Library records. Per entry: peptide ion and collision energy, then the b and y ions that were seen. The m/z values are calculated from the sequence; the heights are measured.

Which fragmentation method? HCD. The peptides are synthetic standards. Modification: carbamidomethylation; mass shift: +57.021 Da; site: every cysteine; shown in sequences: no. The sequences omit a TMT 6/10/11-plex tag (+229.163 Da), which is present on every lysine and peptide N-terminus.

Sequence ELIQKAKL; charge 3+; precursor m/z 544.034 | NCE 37
m=359.21 i=1.000 = b1
m=459.33 i=0.212 = y4^2+
m=472.30 i=0.654 = b2
m=489.36 i=0.346 = y2
m=523.36 i=0.558 = y5^2+
m=535.85 i=0.423 = b5^2+
m=560.40 i=0.423 = y3
m=571.37 i=0.269 = b6^2+
m=579.90 i=0.654 = y6^2+
m=585.38 i=0.442 = b3
m=636.44 i=0.615 = y7^2+
m=713.44 i=0.154 = b4
m=1045.71 i=0.058 = y5
m=1141.73 i=0.019 = b6
m=1158.80 i=0.038 = y6

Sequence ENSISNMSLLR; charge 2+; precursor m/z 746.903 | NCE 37
m=175.12 i=1.000 = y1
m=288.20 i=0.090 = y2
m=359.21 i=0.440 = b1
m=401.29 i=0.080 = y3
m=473.26 i=0.190 = b2
m=488.32 i=0.070 = y4
m=560.29 i=0.340 = b3
m=619.36 i=0.080 = y5
m=673.37 i=0.310 = b4
m=733.40 i=0.070 = y6
m=760.40 i=0.190 = b5
m=820.43 i=0.160 = y7
m=874.45 i=0.320 = b6
m=933.52 i=0.080 = y8
m=1005.49 i=0.110 = b7
m=1020.55 i=0.110 = y9
m=1092.52 i=0.210 = b8
m=1134.59 i=0.200 = y10
m=1205.60 i=0.080 = b9

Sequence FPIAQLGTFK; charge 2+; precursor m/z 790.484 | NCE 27
m=376.28 i=0.110 = y1
m=377.24 i=1.000 = b1
m=474.29 i=0.020 = b2
m=523.34 i=0.080 = y2
m=587.38 i=0.090 = b3
m=602.37 i=0.310 = y9^2+
m=624.39 i=0.040 = y3
m=658.41 i=0.090 = b4
m=681.41 i=0.190 = y4
m=786.47 i=0.090 = b5
m=794.50 i=0.120 = y5
m=899.56 i=0.060 = b6
m=922.56 i=0.070 = y6
m=956.58 i=0.020 = b7
m=993.59 i=0.080 = y7
m=1057.62 i=0.020 = b8
m=1106.68 i=0.020 = y8
m=1203.73 i=0.380 = y9

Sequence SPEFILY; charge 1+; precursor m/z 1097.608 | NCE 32
m=295.17 i=0.030 = y2
m=317.20 i=0.460 = b1
m=543.30 i=0.470 = b3
m=690.37 i=1.000 = b4
m=781.41 i=0.060 = y6
m=803.45 i=0.820 = b5
m=916.53 i=0.460 = b6

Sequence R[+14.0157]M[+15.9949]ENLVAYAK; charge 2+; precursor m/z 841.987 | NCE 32
m=376.28 i=1.000 = y1
m=400.29 i=0.430 = b1
m=447.31 i=0.840 = y2
m=537.30 i=0.160 = b7^2+
m=610.38 i=0.570 = y3
m=676.36 i=0.170 = b3
m=681.41 i=0.640 = y4
m=780.48 i=0.300 = y5
m=790.41 i=0.090 = b4
m=893.57 i=0.130 = y6
m=1002.56 i=0.120 = b6
m=1007.61 i=0.320 = y7
m=1136.65 i=0.180 = y8
m=1236.66 i=0.090 = b8
m=1307.70 i=0.120 = b9

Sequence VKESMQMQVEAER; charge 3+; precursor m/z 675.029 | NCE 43
m=175.12 i=1.000 = y1
m=304.16 i=0.080 = y2
m=329.24 i=0.260 = b1
m=343.75 i=0.090 = b2^2+
m=375.20 i=0.430 = y3
m=408.27 i=0.310 = b3^2+
m=451.79 i=0.380 = b4^2+
m=504.24 i=0.120 = y4
m=517.31 i=0.240 = b5^2+
m=581.34 i=0.620 = b6^2+
m=603.31 i=0.150 = y5
m=646.86 i=0.130 = b7^2+
m=686.50 i=0.030 = b2
m=710.89 i=0.100 = b8^2+
m=731.37 i=0.080 = y6
m=815.54 i=0.040 = b3
m=862.41 i=0.090 = y7
m=902.57 i=0.020 = b4
m=990.47 i=0.040 = y8
m=1033.61 i=0.020 = b5
m=1121.51 i=0.030 = y9
m=1161.67 i=0.030 = b6
m=1208.54 i=0.030 = y10
m=1292.71 i=0.020 = b7
m=1337.58 i=0.030 = y11

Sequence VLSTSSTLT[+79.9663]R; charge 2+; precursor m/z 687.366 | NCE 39
m=175.12 i=0.520 = y1
m=329.24 i=1.000 = b1
m=442.32 i=0.410 = b2
m=529.35 i=0.220 = b3
m=630.40 i=0.220 = b4
m=717.43 i=0.260 = b5
m=804.47 i=0.260 = b6
m=905.51 i=0.270 = b7
m=1018.60 i=0.050 = b8
m=1199.61 i=0.090 = b9

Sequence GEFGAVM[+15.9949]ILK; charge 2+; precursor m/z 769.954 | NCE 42
m=287.19 i=0.380 = b1
m=376.28 i=1.000 = y1
m=416.23 i=0.990 = b2
m=489.36 i=0.560 = y2
m=563.30 i=0.310 = b3
m=602.44 i=0.220 = y3
m=620.32 i=0.640 = b4
m=691.36 i=1.000 = b5
m=790.43 i=0.560 = b6
m=937.47 i=0.050 = b7

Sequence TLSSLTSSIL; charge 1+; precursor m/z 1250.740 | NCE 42
m=331.22 i=1.000 = b1
m=444.30 i=0.520 = b2
m=531.33 i=0.650 = b3
m=618.37 i=0.600 = b4
m=731.45 i=0.180 = b5
m=832.50 i=0.130 = b6
m=919.53 i=0.040 = b7